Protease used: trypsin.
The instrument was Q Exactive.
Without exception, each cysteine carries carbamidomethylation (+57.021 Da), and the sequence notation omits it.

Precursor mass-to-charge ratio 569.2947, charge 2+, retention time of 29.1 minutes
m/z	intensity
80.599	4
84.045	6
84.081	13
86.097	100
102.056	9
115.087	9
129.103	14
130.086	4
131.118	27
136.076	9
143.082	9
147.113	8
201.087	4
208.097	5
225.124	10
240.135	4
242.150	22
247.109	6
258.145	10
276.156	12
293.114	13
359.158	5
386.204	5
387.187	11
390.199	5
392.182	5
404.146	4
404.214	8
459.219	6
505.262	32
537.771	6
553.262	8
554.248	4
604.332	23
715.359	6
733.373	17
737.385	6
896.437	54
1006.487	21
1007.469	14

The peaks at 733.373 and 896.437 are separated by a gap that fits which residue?
The match is tyrosine (Y): gap 163.064, residue mass 163.063.

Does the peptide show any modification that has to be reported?
No modifications to list.

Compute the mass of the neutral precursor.
1136.575 Da, found by subtracting 1.00728 from the m/z and multiplying the difference by 2.

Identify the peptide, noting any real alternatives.
1. IQYEVTQEK - 0.99

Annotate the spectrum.
84.045 = imm E-H2O, 84.081 = imm K-NH3, 86.097 = imm L/I, 102.056 = imm E, 129.103 = y1-H2O, 130.086 = y1-NH3, 136.076 = imm Y, 147.113 = y1, 225.124 = b2-NH3, 242.150 = b2, 258.145 = y2-H2O, 276.156 = y2, 293.114 = internal YE, 359.158 = internal TQE, 386.204 = y3-H2O, 387.187 = y3-NH3, 392.182 = internal YEV, 404.214 = y3, 505.262 = y4, 604.332 = y5, 715.359 = y6-H2O, 733.373 = y6, 896.437 = y7, 1006.487 = y8-H2O, 1007.469 = y8-NH3

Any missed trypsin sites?
None.

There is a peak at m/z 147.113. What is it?
m/z 147.113, ion y1, the last residue (K), charge 1+.

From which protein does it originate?
Multifunctional fusion protein (msrB, A0AAE6IX50, Treponema phagedenis), residues 226 to 234.